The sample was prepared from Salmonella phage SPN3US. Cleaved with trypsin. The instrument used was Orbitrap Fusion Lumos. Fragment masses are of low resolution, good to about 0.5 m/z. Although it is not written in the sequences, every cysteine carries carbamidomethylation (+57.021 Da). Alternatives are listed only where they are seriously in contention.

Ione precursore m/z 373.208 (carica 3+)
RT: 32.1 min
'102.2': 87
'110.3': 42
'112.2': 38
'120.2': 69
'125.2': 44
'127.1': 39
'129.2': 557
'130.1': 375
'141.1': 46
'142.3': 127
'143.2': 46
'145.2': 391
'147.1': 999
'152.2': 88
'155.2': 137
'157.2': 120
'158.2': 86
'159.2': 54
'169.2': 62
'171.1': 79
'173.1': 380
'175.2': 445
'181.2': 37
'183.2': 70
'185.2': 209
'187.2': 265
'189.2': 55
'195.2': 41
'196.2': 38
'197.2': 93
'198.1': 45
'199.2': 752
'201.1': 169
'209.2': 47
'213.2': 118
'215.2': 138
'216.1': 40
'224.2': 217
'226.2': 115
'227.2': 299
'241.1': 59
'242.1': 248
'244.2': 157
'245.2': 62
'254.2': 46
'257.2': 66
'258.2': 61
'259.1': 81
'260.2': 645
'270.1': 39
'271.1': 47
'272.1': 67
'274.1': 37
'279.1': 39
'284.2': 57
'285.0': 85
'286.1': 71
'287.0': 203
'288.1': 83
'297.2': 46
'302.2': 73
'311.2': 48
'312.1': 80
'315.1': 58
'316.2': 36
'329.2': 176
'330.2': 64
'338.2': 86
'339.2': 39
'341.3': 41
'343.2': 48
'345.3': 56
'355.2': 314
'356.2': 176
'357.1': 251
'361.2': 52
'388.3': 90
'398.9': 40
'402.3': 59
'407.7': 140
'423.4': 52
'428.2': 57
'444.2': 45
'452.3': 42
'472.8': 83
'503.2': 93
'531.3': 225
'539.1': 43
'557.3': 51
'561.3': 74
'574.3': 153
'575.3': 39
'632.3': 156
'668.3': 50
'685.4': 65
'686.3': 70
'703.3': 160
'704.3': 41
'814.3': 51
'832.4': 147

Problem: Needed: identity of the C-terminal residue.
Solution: That is lysine (K).

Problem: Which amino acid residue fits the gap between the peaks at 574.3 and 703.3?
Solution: The gap amounts to 129.0; the matching residue is glutamate (E) at residue mass 129.0.

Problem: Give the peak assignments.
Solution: y_1-H2O 129.2; y_1 147.1; a_2 187.2; b_2-H2O 197.2; b_2 215.2; y_2-H2O 242.1; y_2 260.2; y_3 388.3; y_7-H2O^2 407.7; y_8^2 452.3; y_9^2 or y_4 503.2; y_5 574.3; y_5 13C 575.3; y_6 703.3; y_6 13C 704.3; y_7 832.4

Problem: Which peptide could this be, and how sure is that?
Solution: {"LTAEEADKIK": "99%"}

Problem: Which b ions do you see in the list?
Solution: b2.